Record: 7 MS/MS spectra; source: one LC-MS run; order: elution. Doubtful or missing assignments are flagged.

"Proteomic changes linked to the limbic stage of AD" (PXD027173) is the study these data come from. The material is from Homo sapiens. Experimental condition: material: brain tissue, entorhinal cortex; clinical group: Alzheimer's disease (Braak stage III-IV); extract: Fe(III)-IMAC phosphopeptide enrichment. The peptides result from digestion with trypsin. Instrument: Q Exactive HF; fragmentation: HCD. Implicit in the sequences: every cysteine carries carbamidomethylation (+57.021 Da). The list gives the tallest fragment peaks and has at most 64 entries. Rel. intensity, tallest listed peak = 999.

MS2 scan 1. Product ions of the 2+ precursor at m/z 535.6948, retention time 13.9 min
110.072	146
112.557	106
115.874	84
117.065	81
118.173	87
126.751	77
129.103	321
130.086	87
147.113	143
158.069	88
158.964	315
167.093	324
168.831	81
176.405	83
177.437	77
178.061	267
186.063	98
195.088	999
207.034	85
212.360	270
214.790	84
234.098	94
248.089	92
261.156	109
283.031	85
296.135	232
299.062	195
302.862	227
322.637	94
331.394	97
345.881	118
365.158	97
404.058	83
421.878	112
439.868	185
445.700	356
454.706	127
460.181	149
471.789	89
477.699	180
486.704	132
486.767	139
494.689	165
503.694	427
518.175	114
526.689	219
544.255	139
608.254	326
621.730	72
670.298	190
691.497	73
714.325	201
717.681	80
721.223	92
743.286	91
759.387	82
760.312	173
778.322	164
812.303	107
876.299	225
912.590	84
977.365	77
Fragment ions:
| m/z | ion |
|---|---|
| 147.113 | y(1) |
| 608.254 | y(5) |
| 876.299 | y(7) |
| 195.088 | b(2) |
| 296.135 | b(3) |
| 129.103 | y(1)-H2O |
| 130.086 | y(1)-NH3 |
| 544.255 | y(5)-CH4SO |
| 778.322 | y(7)-H3PO4 |
| 812.303 | y(7)-CH4SO |
| 365.158 | b(4)-H3PO4 |
| 167.093 | a(2) |
| 486.704 | p-H3PO4^2+ |
| 503.694 | p-CH4SO^2+ |
| 526.689 | p-H2O^2+ |
| 110.072 | H immonium |
Proposed peptides:
- GHTS[Phospho]PCGM[Oxidation]K - almost certain

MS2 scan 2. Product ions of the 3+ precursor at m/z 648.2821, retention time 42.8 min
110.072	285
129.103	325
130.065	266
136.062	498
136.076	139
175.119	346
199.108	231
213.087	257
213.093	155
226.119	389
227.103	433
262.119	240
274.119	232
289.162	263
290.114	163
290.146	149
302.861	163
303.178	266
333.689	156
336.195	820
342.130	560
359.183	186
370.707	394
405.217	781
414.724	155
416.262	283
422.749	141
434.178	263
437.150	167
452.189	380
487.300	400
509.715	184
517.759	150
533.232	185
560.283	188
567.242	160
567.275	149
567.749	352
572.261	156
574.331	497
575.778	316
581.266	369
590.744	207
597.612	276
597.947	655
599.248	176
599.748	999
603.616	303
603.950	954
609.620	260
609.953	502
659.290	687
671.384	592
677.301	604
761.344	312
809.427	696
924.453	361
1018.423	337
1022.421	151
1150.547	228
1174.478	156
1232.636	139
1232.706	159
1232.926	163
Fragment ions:
| m/z | ion |
|---|---|
| 175.119 | y(1) |
| 303.178 | y(2) |
| 416.262 | y(3) |
| 487.300 | y(4) |
| 574.331 | y(5) |
| 671.384 | y(6) |
| 336.195 | y(6)^2+ |
| 452.189 | b(4) |
| 677.301 | b(6) |
| 1018.423 | b(9) |
| 509.715 | b(9)^2+ |
| 370.707 | y(7)-H3PO4^2+ |
| 434.178 | b(4)-H2O |
| 659.290 | b(6)-H2O |
| 1174.478 | b(11)-H3PO4 |
| 342.130 | internal PED |
| 567.242 | internal PQPED |
| 110.072 | H immonium |
Proposed peptides:
- ENAHPQPEDSS[Phospho]PSALQR - more likely than not
- ENAHPQPEDS[Phospho]SPSALQR - less likely

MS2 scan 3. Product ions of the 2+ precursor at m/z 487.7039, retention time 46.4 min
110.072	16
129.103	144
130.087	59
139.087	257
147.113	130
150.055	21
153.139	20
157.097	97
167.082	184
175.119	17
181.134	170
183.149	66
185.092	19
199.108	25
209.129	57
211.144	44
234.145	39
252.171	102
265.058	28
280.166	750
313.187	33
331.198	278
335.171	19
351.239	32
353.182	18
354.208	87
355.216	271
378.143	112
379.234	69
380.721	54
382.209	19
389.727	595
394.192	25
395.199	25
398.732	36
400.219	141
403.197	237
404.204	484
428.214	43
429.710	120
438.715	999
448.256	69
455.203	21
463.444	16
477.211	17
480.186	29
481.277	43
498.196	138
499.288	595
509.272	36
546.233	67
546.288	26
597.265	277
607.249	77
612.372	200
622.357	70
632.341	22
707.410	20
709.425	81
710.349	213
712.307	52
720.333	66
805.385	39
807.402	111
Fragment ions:
| m/z | ion |
|---|---|
| 147.113 | y(1) |
| 234.145 | y(2) |
| 331.198 | y(3) |
| 498.196 | y(4) |
| 597.265 | y(5) |
| 710.349 | y(6) |
| 807.402 | y(7) |
| 404.204 | y(7)^2+ |
| 265.058 | b(2) |
| 378.143 | b(3) |
| 477.211 | b(4) |
| 129.103 | y(1)-H2O |
| 130.087 | y(1)-NH3 |
| 313.187 | y(3)-H2O |
| 400.219 | y(4)-H3PO4 |
| 480.186 | y(4)-H2O |
| 499.288 | y(5)-H3PO4 |
| 612.372 | y(6)-H3PO4 |
| 709.425 | y(7)-H3PO4 |
| 355.216 | y(7)-H3PO4^2+ |
| 395.199 | y(7)-H2O^2+ |
| 167.082 | b(2)-H3PO4 |
| 280.166 | b(3)-H3PO4 |
| 379.234 | b(4)-H3PO4 |
| 546.233 | b(5)-H3PO4 |
| 438.715 | p-H3PO4^2+ |
| 157.097 | internal PS-CO |
| 183.149 | internal PL-CO |
| 185.092 | internal PS |
| 211.144 | internal PL |
Proposed peptides:
- S[Phospho]PLVS[Phospho]PSK - almost certain

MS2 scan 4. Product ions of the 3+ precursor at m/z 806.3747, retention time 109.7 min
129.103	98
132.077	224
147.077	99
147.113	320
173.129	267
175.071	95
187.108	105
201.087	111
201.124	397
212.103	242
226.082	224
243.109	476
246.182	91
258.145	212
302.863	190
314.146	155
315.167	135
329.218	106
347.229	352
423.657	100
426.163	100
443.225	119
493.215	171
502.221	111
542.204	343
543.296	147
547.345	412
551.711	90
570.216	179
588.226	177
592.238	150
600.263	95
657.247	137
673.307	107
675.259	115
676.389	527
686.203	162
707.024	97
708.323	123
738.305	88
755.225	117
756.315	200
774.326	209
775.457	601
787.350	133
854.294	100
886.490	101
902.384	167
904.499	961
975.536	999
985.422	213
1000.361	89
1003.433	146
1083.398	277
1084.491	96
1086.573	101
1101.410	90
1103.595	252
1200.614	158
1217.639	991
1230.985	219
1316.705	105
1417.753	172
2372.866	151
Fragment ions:
| m/z | ion |
|---|---|
| 147.113 | y(1) |
| 246.182 | y(2) |
| 347.229 | y(3) |
| 547.345 | y(5) |
| 676.389 | y(6) |
| 775.457 | y(7) |
| 904.499 | y(8) |
| 975.536 | y(9) |
| 1103.595 | y(10) |
| 1217.639 | y(11) |
| 1316.705 | y(12) |
| 1417.753 | y(13) |
| 175.071 | b(2) |
| 686.203 | b(7) |
| 1000.361 | b(10) |
| 1101.410 | b(11) |
| 129.103 | y(1)-H2O |
| 329.218 | y(3)-H2O |
| 886.490 | y(8)-H2O |
| 1086.573 | y(10)-NH3 |
| 543.296 | y(10)-H2O^2+ |
| 1200.614 | y(11)-NH3 |
| 588.226 | b(7)-H3PO4 |
| 675.259 | b(8)-H3PO4 |
| 755.225 | b(8)-H2O |
| 774.326 | b(9)-H3PO4 |
| 854.294 | b(9)-H2O |
| 902.384 | b(10)-H3PO4 |
| 1003.433 | b(11)-H3PO4 |
| 1083.398 | b(11)-H2O |
| 147.077 | a(2) |
| 173.129 | internal TV-CO |
| 187.108 | internal SV |
| 201.087 | internal AE |
| 201.124 | internal TV |
| 243.109 | internal NQ |
| 314.146 | internal NQA |
| 315.167 | internal SVQ |
| 443.225 | internal QTVN |
Proposed peptides:
- SSGAS[Phospho]SESVQTVNQAEVESLTVK - more likely than not
- SSGASS[Phospho]ESVQTVNQAEVESLTVK - less likely
- SS[Phospho]GASSESVQTVNQAEVESLTVK - less likely

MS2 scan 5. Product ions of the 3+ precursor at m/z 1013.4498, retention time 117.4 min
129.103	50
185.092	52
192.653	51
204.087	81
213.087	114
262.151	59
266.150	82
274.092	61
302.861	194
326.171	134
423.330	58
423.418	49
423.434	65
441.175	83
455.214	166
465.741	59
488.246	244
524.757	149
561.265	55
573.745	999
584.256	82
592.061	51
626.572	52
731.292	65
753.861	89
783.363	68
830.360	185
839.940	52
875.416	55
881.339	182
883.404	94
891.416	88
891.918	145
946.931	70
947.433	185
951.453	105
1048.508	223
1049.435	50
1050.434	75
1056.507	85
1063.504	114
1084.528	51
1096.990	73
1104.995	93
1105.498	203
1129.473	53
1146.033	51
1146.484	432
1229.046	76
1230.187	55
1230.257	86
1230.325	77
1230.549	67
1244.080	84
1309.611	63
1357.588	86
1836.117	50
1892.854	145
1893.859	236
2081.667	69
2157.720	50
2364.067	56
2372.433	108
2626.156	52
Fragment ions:
| m/z | ion |
|---|---|
| 262.151 | y(2) |
| 488.246 | y(4) |
| 881.339 | y(7) |
| 441.175 | y(7)^2+ |
| 1049.435 | y(9) |
| 1146.484 | y(10) |
| 573.745 | y(10)^2+ |
| 1104.995 | y(19)^2+ |
| 213.087 | b(2) |
| 326.171 | b(3) |
| 455.214 | b(4) |
| 584.256 | b(5) |
| 731.292 | b(6) |
| 830.360 | b(7) |
| 753.861 | b(13)^2+ |
| 1892.854 | b(16) |
| 946.931 | b(16)^2+ |
| 783.363 | y(7)-H3PO4 |
| 951.453 | y(9)-H3PO4 |
| 1048.508 | y(10)-H3PO4 |
| 524.757 | y(10)-H3PO4^2+ |
| 185.092 | a(2) |
| 266.150 | internal PPA |
| 1105.498 | y(19)^2+ 13C |
| 1893.859 | b(16) 13C |
Proposed peptides:
- DPLEEM[Oxidation]VPLSHLEEEQPPAPES[Phospho]PESR - highly likely

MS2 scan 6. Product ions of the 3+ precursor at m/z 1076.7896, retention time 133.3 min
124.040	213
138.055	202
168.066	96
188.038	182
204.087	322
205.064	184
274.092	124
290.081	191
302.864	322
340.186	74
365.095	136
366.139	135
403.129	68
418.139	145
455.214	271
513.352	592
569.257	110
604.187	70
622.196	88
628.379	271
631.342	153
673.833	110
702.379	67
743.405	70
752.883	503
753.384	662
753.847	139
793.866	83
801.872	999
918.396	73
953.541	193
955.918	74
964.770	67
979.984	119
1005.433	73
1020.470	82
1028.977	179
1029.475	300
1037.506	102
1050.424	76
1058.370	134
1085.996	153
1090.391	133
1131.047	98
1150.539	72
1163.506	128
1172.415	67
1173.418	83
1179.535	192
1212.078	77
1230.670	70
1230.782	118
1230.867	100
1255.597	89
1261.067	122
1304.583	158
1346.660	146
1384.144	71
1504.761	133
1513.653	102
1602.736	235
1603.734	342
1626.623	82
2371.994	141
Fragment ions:
| m/z | ion |
|---|---|
| 513.352 | y(4) |
| 628.379 | y(5) |
| 743.405 | y(6) |
| 953.541 | y(8) |
| 1602.736 | y(13) |
| 801.872 | y(13)^2+ |
| 1028.977 | y(17)^2+ |
| 1085.996 | y(18)^2+ |
| 205.064 | b(2) |
| 365.095 | b(3) |
| 622.196 | b(5) |
| 1058.370 | b(8) |
| 1172.415 | b(9) |
| 1626.623 | b(13) |
| 1504.761 | y(13)-H3PO4 |
| 752.883 | y(13)-H3PO4^2+ |
| 979.984 | y(17)-H3PO4^2+ |
| 1020.470 | y(17)-NH3^2+ |
| 604.187 | b(5)-H2O |
| 340.186 | internal PLE |
| 418.139 | internal CEQ |
| 455.214 | internal PLED |
| 753.384 | y(13)-H3PO4^2+ 13C |
| 1029.475 | y(17)^2+ 13C |
| 1173.418 | b(9) 13C |
| 1603.734 | y(13) 13C |
Proposed peptides:
- GM[Oxidation]CEQSYWNPLEDPPCQS[Phospho]PLDDPLRK - highly likely

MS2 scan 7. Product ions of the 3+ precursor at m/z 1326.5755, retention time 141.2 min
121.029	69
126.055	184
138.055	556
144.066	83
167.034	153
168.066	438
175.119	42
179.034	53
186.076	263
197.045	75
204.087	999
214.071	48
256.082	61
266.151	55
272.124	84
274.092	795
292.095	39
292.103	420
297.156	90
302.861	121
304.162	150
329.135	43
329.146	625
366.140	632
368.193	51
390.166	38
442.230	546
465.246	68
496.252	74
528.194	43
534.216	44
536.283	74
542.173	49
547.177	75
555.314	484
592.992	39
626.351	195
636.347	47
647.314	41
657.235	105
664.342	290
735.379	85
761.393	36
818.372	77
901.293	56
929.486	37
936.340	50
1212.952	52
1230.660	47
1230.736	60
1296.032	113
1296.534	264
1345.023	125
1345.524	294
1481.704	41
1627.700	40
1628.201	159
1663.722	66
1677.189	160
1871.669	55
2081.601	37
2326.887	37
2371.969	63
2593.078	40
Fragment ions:
| m/z | ion |
|---|---|
| 175.119 | y(1) |
| 304.162 | y(2) |
| 534.216 | y(4) |
| 901.293 | y(7) |
| 1871.669 | y(15) |
| 936.340 | y(15)^2+ |
| 1345.023 | y(22)^2+ |
| 272.124 | b(3) |
| 329.146 | b(4) |
| 442.230 | b(5) |
| 555.314 | b(6) |
| 626.351 | b(7) |
| 1296.032 | y(22)-H3PO4^2+ |
| 1627.700 | y(30)-H3PO4^2+ |
| 266.151 | internal PAP |
| 297.156 | internal PAQ |
| 368.193 | internal APAQ |
| 390.166 | internal PEY |
| 465.246 | internal PAPAQ |
| 496.252 | internal PAQAGA |
| 536.283 | internal PAPAQA |
| 1296.534 | y(22)-H3PO4^2+ 13C |
| 1345.524 | y(22)^2+ 13C |
Proposed peptides:
- [Acetyl]-SAAGLLAPAPAQAGAPPAPEYYPEEDEELES[Phospho]AEDDER - highly likely